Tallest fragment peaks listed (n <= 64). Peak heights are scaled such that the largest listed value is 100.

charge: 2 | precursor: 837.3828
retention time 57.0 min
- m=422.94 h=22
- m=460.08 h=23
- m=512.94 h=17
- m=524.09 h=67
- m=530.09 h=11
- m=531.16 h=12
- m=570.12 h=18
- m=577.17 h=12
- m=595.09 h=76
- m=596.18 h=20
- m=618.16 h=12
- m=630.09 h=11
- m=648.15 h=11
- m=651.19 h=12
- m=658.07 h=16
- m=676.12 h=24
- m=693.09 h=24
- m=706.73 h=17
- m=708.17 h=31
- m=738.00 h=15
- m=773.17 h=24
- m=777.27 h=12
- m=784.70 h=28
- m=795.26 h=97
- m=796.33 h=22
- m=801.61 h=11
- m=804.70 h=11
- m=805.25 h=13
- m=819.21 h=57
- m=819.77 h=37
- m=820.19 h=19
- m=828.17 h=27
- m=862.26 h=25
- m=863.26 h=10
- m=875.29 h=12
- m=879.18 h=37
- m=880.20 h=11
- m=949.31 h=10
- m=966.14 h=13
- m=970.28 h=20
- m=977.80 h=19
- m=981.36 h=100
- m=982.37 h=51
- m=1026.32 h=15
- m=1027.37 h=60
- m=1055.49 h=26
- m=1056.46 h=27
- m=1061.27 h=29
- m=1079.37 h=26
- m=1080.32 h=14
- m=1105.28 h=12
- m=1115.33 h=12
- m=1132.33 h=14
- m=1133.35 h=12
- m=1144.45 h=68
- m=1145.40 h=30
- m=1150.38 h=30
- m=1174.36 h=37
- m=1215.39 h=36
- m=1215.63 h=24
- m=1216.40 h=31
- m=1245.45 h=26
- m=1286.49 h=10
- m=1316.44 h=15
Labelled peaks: y8 981.36 | y7 795.26 | y5 595.09 | y9 1144.45 | y4 524.09 | y8+i 982.37 | b8 879.18 | y10 1215.39 | y6 708.17 | y9+i 1145.40 | b11 1150.38 | b10-18 1061.27 | parent-18^2 828.17 | b10 1079.37 | b8-17 862.26 | b7 693.09 | b7-17 676.12 | y7+i 796.33 | y3 422.94 | y5+i 596.18 | b10+i 1080.32 | b11-18 1132.33 | b9 966.14 | y5-18 577.17 | y7-18 777.27 | b8+i 880.20 | b6 530.09 | y11 1286.49 | b8-17+i 863.26 | b9-17 949.31
Proposed peptide: ASDNAAYWSIATTM(ox)R (confidence 99%)
Mods: oxidation on M14; Calculated monoisotopic mass: 1672.7515 Da; Precursor mass error: -0.3 ppm; Explained intensity: 57%

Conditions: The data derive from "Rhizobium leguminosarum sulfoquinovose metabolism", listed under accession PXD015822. The sample comes from Rhizobium cf. leguminosarum. Sample details: material: whole cell lysate; treatment: sulfoquinovose. The protease used was trypsin. Which instrument and fragmentation? LTQ Orbitrap Elite and CID. Fragments were measured at unit resolution, so match them within 0.5 m/z.